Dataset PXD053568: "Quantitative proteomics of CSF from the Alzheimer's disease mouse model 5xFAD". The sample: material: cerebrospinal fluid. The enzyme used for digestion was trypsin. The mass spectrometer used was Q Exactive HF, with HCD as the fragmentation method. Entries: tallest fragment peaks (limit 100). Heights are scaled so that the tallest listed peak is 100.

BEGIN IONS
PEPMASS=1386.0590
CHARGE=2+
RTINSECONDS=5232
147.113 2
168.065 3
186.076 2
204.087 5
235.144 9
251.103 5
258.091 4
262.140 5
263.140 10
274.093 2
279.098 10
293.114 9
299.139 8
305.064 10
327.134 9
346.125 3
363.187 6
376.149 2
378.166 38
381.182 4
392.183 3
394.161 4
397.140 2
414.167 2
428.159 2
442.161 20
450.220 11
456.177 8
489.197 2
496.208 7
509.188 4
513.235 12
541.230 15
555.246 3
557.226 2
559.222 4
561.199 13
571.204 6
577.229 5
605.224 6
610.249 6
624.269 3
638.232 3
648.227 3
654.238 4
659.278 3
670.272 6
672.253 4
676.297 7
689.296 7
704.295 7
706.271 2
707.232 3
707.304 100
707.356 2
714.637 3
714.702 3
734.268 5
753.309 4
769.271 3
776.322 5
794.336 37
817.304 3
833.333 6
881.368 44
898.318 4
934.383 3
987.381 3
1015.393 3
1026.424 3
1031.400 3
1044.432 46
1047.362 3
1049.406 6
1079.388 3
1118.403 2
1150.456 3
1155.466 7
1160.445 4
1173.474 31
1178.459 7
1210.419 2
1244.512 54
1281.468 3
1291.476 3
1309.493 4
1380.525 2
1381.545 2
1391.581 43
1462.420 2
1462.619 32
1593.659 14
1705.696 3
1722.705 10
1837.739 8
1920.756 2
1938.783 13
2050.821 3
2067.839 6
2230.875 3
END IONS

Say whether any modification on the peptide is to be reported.
Yes. Mods: carbamidomethylation on C19.

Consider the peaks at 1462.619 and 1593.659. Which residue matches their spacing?
Subtraction gives 131.040, which matches the residue mass of methionine (M) (131.040).

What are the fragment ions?
147.113 y1 +K; 262.140 y2 +D; 363.187 y3 +T; 450.220 y4 +S; 610.249 y5 +C(+57.02); 707.304 y6 +P; 794.336 y7 +S; 881.368 y8 +S; 1044.432 y9 +Y; 1173.474 y10 +E; 1244.512 y11 +A; 1391.581 y12 +F; 1462.619 y13 +A; 1593.659 y14 +M; 1722.705 y15 +E; 1837.739 y16 +D; 1938.783 y17 +T; 2230.875 y19 +YE; 263.140 b2 +VY; 378.166 b3 +D; 541.230 b4 +Y; 704.295 b5 +Y; 833.333 b6 +E; 934.383 b7 +T; 1049.406 b8 +D; 1178.459 b9 +E; 1309.493 b10 +M; 1380.525 b11 +A; 689.296 y6-18; 776.322 y7-18; 1026.424 y9-18; 1155.466 y10-18; 1920.756 y17-18; 1031.400 b8-18; 1160.445 b9-18; 1291.476 b10-18; 235.144 a2; 513.235 a4; 676.297 a5; 1150.456 a9; 251.103 YS internal; 258.091 PC(+57.02) internal; 279.098 YD internal; 293.114 YE internal; 299.139 YY-28 internal; 327.134 YY internal; 346.125 ETD internal; 376.149 YET-18 internal; 394.161 YET internal; 442.161 YDY internal; 456.177 YYE internal; 509.188 YETD internal; 557.226 YYET internal; 561.199 PC(+57.02)STD internal; 571.204 DYYE internal; 605.224 YDYY internal

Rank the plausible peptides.
VYDYYETDEMAFAEYSSPC(+57.02)STDK
Confidence: 99%
Close rivals: n/a

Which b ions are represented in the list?
b2, b3, b4, b5, b6, b7, b8, b9, b10 and b11.

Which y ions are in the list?
y1, y2, y3, y4, y5, y6, y7, y8, y9, y10, y11, y12, y13, y14, y15, y16, y17 and y19.

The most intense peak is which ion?
m/z 707.304 is y6: the last 6 residues (PCSTDK), charge 1+.